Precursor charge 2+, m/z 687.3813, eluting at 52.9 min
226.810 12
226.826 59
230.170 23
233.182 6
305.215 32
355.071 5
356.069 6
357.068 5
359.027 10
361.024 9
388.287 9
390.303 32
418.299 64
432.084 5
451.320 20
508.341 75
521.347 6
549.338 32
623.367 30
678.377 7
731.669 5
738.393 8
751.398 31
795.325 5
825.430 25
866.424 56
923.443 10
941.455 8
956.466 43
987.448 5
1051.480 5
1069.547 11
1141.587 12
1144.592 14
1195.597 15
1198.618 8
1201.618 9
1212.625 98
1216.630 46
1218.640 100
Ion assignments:
451.320	y(1) +K(tmtpro)
508.341	y(2) +G
623.367	y(3) +D
738.393	y(4) +D
825.430	y(5) +S
956.466	y(6) +M
418.299	b(1) +(tmtpro)-L
549.338	b(2) +M
751.398	b(4) +SD
866.424	b(5) +D
923.443	b(6) +G
390.303	a(1)
521.347	a(2)
678.377	precursor-H2O^2
305.215	whole tag
ID: (tmtpro)-LMSDDGK(tmtpro) (high, 99%)
PTMs: a TMTpro tag on the N-terminus and a TMTpro tag on K7
Elemental formula: C46[13C]14H102N10[15N]4O19S
Monoisotopic mass: 1372.7517 Da
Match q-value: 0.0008
Precursor neutral mass: 1372.748 Da
Order taken from the database: none

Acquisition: Cleaved with trypsin. MS used: Orbitrap Fusion Lumos.